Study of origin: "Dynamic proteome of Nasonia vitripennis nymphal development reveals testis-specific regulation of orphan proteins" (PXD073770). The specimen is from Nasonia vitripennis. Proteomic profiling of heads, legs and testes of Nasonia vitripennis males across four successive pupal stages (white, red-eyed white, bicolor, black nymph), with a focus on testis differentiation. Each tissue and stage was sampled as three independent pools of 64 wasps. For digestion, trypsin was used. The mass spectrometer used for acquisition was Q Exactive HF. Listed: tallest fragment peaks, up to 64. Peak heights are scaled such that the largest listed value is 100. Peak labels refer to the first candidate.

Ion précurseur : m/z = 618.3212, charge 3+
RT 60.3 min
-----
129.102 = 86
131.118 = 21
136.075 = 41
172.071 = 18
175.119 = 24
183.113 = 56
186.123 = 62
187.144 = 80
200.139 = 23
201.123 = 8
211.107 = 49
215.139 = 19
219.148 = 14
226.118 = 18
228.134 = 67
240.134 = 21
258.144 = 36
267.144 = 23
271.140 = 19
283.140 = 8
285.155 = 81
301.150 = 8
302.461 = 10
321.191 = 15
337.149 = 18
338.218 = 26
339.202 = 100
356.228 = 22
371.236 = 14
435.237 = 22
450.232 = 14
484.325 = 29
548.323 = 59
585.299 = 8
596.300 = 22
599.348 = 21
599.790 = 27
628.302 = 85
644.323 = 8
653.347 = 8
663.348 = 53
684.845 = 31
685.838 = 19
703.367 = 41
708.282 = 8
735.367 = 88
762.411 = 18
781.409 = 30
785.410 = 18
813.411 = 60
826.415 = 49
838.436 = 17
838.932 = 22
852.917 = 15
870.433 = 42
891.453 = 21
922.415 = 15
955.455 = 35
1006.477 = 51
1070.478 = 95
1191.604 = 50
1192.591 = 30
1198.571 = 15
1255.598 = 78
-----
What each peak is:
136.075: imm(Y)
172.071: int. NG
175.119: y1
183.113: int. VT-H2O
186.123: int. GK
187.144: int. TI-CO
200.139: a2
201.123: int. VT
211.107: b2-NH3
215.139: int. TI
228.134: b2
240.134: int. GVT-H2O
258.144: int. GVT
267.144: b3-H2O
271.140: int. NGV
285.155: b3
301.150: int. GKD
435.237: y3
484.325: y4-CH4SO
548.323: y4
596.300: y10-CH4SO(2+)
599.348: y5-CH4SO
599.790: y9(2+)
628.302: y10(2+)
663.348: y5
684.845: y11(2+)
703.367: y12-CH4SO(2+)
735.367: y12(2+)
762.411: y6-CH4SO
781.409: y14-CH4SO(2+)
813.411: y14(2+)
826.415: y6
838.436: y15-CH4SO(2+)
838.932: y15-CH4SO(2+) iso1
870.433: y15(2+)
891.453: y7-CH4SO
955.455: y7
1006.477: y8-CH4SO
1070.478: y8
1191.604: y10-CH4SO
1198.571: y9
1255.598: y10
Suggested sequence: LNGVTIGKDEYDIM[Oxidation]LR
Confidence: high, 99%
Monoisotopic mass: 1851.9400 Da
Error: +0.9 ppm
Cleavages seen: 14 of 15
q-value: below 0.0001